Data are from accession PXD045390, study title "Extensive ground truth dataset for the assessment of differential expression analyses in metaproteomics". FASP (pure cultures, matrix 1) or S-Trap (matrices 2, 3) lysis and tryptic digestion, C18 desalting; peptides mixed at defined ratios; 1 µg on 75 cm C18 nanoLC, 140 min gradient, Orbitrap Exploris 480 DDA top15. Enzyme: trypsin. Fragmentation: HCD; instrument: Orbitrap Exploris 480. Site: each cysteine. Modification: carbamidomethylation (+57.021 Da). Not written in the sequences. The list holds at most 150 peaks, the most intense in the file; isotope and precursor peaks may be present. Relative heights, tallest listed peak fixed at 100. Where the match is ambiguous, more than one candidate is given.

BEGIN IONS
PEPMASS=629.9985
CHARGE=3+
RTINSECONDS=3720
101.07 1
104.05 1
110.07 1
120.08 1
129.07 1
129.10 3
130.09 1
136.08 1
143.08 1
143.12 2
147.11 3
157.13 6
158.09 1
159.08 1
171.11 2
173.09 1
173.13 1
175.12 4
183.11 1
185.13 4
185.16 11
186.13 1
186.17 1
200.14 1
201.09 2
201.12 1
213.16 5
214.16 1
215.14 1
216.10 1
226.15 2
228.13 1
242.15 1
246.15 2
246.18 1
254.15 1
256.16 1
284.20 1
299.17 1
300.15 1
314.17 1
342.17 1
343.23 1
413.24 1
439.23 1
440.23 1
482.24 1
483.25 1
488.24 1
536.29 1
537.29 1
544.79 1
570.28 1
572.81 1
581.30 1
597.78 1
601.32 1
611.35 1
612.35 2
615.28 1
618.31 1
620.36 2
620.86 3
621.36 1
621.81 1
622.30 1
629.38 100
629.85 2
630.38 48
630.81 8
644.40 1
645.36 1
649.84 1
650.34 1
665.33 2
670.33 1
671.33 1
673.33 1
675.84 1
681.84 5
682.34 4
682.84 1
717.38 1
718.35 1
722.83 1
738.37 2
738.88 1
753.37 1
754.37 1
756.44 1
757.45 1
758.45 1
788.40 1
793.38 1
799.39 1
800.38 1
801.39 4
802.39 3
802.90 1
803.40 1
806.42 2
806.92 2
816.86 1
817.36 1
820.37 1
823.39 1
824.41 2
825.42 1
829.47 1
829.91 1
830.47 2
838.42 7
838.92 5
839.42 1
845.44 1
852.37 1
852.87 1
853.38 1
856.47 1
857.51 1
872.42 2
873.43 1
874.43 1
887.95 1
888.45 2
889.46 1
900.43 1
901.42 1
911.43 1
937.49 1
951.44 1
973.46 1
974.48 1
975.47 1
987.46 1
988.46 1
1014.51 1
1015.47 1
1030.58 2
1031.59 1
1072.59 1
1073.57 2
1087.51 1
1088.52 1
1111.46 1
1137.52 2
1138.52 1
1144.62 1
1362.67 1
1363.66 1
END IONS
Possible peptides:
#1 IVAELPKGEASQETIM(+15.99)R	99%
Modifications: oxidation on M16; Matched intensity: 20%; Backbone bonds with an ion: 8 of 16; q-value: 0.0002
Interpreted peaks: 101.07 [immonium Q], 104.05 [immonium M], 158.09 [y1-NH3], 175.12 [y1], 185.16 [a2], 186.17 [a2 isotope], 213.16 [b2], 214.16 [b2 isotope], 284.20 [b3], 300.15 [int VAE], 314.17 [int AEL], 413.24 [b4], 483.25 [int PKGEA], 570.28 [int PKGEAS], 649.84 [y12-CH4SO++], 650.34 [y12-CH4SO++ isotope], 665.33 [y5], 673.33 [y12-NH3++], 681.84 [y12++], 682.34 [y12++ isotope], 682.84 [y12++ 2nd isotope], 738.37 [y13++], 738.88 [y13++ isotope], 806.42 [y15-CH4SO++], 806.92 [y15-CH4SO++ isotope], 829.91 [y15-NH3++], 838.42 [y15++], 838.92 [y15++ isotope], 839.42 [y15++ 2nd isotope], 887.95 [y16++], 888.45 [y16++ isotope], 1137.52 [y10], 1138.52 [y10 isotope], 1362.67 [y12], 1363.66 [y12 isotope]